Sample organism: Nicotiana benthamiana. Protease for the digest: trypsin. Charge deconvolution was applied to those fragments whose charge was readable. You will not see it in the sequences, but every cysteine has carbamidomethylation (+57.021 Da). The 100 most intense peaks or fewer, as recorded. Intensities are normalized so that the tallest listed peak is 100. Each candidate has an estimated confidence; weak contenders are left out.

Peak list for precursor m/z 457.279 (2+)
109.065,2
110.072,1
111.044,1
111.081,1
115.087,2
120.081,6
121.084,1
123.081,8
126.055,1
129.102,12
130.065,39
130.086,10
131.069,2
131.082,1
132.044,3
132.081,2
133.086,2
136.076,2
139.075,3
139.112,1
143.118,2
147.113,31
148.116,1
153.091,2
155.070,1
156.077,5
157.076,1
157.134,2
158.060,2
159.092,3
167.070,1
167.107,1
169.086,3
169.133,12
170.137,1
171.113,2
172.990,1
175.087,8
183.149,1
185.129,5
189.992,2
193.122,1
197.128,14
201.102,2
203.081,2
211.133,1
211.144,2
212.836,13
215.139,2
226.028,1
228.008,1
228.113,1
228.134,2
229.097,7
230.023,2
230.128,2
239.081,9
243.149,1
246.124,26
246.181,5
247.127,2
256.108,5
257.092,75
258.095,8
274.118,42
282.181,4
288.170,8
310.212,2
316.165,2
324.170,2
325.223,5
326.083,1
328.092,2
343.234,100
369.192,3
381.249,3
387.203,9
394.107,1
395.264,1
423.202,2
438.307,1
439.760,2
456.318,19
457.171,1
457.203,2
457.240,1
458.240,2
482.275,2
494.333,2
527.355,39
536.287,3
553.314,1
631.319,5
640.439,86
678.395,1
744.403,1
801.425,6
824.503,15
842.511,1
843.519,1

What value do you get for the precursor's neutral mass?
912.543 Da, from (m/z − 1.00728) × 2.

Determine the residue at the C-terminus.
K (lysine).

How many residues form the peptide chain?
Its length is 8 residues.

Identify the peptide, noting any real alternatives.
* AW(+15.99)LALPVK - probable, 90%

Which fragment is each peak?
343.234	y3
640.439	y6
274.118	b2
527.355	y5
147.113	y1
246.124	a2
197.128	int. PV
129.102	y1-H2O
169.133	int. PV-CO
130.086	y1-NH3
387.203	b3
288.170	int. W(+15.99)L-CO
185.129	int. LA
256.108	b2-H2O
325.223	y3-H2O
246.181	y2
282.181	int. ALP
369.192	b3-H2O
381.249	int. ALPV
159.092	imm. W
310.212	int. LPV
316.165	int. W(+15.99)L
211.144	int. LP
247.127	a2 M+1
157.134	int. LA-CO
183.149	int. LP-CO
553.314	b5-H2O
438.307	y4-H2O
395.264	int. LALP
148.116	y1 M+1
170.137	int. PV-CO M+1
843.519	y7 M+1
842.511	y7